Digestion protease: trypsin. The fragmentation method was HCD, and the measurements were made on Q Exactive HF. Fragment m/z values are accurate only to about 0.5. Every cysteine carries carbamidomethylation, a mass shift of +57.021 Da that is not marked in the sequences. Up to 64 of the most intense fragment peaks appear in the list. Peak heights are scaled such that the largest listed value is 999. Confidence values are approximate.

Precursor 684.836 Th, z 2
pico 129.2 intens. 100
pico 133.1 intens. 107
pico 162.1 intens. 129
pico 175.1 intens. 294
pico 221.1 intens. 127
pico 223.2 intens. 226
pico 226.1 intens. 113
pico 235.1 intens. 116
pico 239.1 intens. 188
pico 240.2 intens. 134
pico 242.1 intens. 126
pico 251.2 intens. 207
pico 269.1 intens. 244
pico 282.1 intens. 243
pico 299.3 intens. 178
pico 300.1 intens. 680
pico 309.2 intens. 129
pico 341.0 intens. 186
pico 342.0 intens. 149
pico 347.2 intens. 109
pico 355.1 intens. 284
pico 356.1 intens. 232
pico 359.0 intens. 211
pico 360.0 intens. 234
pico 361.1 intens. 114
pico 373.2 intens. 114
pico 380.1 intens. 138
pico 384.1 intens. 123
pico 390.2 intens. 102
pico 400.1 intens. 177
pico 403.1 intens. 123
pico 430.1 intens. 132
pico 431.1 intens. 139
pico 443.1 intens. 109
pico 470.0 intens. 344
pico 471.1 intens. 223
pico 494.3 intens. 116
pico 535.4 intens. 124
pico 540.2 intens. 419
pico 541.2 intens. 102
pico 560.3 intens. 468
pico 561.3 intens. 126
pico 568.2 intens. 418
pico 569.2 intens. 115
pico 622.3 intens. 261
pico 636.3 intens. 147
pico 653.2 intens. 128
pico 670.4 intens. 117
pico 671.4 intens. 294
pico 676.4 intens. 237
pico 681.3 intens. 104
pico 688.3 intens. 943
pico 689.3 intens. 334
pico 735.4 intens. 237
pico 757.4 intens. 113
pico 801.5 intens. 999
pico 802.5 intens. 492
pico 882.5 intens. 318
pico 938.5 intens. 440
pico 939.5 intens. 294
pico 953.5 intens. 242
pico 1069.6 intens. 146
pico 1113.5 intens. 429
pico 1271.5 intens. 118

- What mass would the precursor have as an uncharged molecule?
  The neutral mass is 1367.657 Da, from (m/z − 1.00728) × 2.

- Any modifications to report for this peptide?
  No modifications to list.

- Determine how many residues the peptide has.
  12 residues long.

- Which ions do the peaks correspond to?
  y1 at 175.1; y3 at 390.2; y5 at 560.3; y6 at 688.3; y7 at 801.5; y8 at 938.5; y8^2 at 470.0; y9 at 1069.6; y9^2 at 535.4; y11 at 1271.5; y11^2 at 636.3; b3 at 300.1; b4 at 431.1; b5 at 568.2; b6 at 681.3; y3-NH3 at 373.2; y6-H2O at 670.4; y6-NH3 at 671.4; b3-H2O at 282.1; a4 at 403.1; a5 at 540.2; y5 iso1 at 561.3; b5 iso1 at 569.2; y6 iso1 at 689.3; y7 iso1 at 802.5; y8 iso1 at 939.5

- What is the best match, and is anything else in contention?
  PSDMHIQGLQSR (firm)

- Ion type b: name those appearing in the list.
  b3, b4, b5 and b6.

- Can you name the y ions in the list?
  y1, y3, y5, y6, y7, y8, y9 and y11.

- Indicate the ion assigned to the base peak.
  m/z 801.5 is identified as y7, representing the last 7 residues (IQGLQSR), charge 1+.